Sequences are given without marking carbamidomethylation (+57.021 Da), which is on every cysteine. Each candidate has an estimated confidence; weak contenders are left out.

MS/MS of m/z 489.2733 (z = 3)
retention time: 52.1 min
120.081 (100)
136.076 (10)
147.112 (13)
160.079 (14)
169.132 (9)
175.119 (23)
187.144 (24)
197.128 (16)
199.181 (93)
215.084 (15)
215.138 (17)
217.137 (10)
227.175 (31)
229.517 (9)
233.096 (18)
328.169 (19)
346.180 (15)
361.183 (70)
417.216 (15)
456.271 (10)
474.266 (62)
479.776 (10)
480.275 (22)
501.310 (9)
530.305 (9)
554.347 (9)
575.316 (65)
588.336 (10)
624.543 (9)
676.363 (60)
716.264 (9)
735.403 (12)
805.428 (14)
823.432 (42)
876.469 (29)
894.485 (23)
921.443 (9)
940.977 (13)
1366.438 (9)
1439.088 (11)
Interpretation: LIMTLAFTTLGER
Confidence in the match: 0.99
Other possibilities: none found
PTMs: none
Chemical formula: C66H112N16O19S
Error: -2.0 ppm
Intensity explained: 72%
Protein match: Scavenger receptor class B member 1 (SCARB1, Q8WTV0)
Protein positions: 157-169
Taxon: Homo sapiens
Neutral mass: 1464.798 Da
Peaks accounted for: imm. F = 120.081 | y1 = 175.119 | int TL-CO = 187.144 | int TL-H2O = 197.128 | a2 = 199.181 | int MT-H2O = 215.084 | int TL = 215.138 | b2 = 227.175 | int MT = 233.096 | int IMT-H2O = 328.169 | int IMT = 346.180 | y3 = 361.183 | int MTLA = 417.216 | y4 = 474.266 | y5 = 575.316 | y6 = 676.363 | y7-H2O = 805.428 | y7 = 823.432

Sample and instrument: Sample: Homo sapiens. enzyme=trypsin. Acquired with HCD fragmentation.